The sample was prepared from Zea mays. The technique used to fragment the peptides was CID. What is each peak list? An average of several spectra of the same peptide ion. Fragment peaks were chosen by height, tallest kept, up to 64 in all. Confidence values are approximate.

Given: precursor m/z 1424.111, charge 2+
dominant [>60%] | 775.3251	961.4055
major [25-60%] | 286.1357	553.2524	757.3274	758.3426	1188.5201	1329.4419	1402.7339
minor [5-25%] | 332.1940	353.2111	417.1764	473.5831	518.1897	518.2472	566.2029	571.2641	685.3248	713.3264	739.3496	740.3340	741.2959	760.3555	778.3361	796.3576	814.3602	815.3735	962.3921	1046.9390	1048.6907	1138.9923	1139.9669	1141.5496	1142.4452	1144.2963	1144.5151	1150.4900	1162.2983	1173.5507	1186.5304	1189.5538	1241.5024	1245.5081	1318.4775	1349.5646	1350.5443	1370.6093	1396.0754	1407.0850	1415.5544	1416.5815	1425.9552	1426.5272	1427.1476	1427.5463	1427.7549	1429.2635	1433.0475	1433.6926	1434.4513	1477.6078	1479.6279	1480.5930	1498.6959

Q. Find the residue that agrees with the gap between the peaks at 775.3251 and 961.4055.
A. The interval measures 186.0804 and matches tryptophan (W), residue mass 186.0793.

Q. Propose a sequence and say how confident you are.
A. EEVGGVWGPDYC[Carbamidomethyl]QPSPQWPC[Carbamidomethyl]ADGQK
P(correct): 0.99
Alternative assignments: nothing close

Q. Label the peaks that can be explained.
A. y3 = 332.1940 | y5 = 518.2472 | y7 = 775.3251 | y8 = 961.4055 | y10 = 1186.5304 | y12 = 1370.6093 | y13 = 1498.6959 | y19 2+ = 1138.9923 | y20 2+ = 1188.5201 | y22 2+ = 1245.5081 | b6 = 571.2641 | b7 = 757.3274 | b8 = 814.3602 | b11 = 1189.5538 | b12 = 1349.5646 | b13 = 1477.6078 | y7-NH3 = 758.3426 | y24-H2O 2+ = 1350.5443 | b6-H2O = 553.2524 | b7-H2O = 739.3496 | b8-H2O = 796.3576 | parent-NH3 2+ = 1415.5544 | internal EVG = 286.1357 | b8 13C = 815.3735

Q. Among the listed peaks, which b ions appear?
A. b6, b7, b8, b11, b12 and b13.

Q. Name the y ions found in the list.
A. y3, y5, y7, y8, y10, y12, y13, y19, y20 and y22.